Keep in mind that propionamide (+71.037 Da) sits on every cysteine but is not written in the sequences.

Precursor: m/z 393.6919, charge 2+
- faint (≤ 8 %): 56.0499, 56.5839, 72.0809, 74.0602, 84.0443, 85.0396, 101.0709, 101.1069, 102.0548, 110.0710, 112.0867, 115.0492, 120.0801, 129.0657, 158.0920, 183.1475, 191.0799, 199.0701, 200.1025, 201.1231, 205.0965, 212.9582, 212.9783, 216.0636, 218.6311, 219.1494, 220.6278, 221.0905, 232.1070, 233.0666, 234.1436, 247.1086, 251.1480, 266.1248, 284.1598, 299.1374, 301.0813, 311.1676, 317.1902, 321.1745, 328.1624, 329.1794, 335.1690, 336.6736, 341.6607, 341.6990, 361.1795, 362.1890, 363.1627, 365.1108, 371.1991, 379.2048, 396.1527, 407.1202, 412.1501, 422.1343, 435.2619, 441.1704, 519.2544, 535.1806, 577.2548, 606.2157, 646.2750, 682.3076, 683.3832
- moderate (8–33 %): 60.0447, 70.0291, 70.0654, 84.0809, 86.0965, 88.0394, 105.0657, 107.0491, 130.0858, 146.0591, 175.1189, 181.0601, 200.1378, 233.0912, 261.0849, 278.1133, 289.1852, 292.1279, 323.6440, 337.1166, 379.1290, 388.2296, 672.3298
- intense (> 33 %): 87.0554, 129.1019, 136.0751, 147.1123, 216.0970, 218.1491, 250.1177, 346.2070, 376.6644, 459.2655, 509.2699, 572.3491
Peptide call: NYYGAAK
Est. probability: 99%
Mods: none
Formula: C36H51N9O11
Calculated mass: 785.3708 Da
Precursor error: -2.0 ppm
Explained intensity: 50%
Bond coverage: 6 of 6
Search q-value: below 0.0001
Source protein: Dihydropyrimidine dehydrogenase [NADP(+)] (DPYD, Q28007)
Protein positions: 108-114
Organism: Bos taurus
Measured neutral mass: 785.369 Da
Fragment ions: {"immonium K-NH3": 84.0809, "a1": 87.0554, "internal GA-CO": 101.0709, "immonium K": 101.1069, "internal GA": 129.0657, "y1-H2O": 129.1019, "y1-NH3": 130.0858, "immonium Y": 136.0751, "y1": 147.1123, "internal GAA": 200.1025, "y2-H2O": 200.1378, "y2-NH3": 201.1231, "y2": 218.1491, "internal YG": 221.0905, "a2": 250.1177, "b2-NH3": 261.0849, "b2": 278.1133, "y3": 289.1852, "internal YGA": 292.1279, "y6-NH3++": 328.1624, "y4-NH3": 329.1794, "y6++": 336.6736, "y4": 346.2070, "internal YGAA": 363.1627, "b3": 441.1704, "y5": 509.2699, "y6": 672.3298}

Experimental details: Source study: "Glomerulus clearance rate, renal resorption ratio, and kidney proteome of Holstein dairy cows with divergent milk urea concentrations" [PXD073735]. Material from Bos taurus was analysed. Digestion protease: trypsin. The experiment used Q Exactive HF as its mass spectrometer.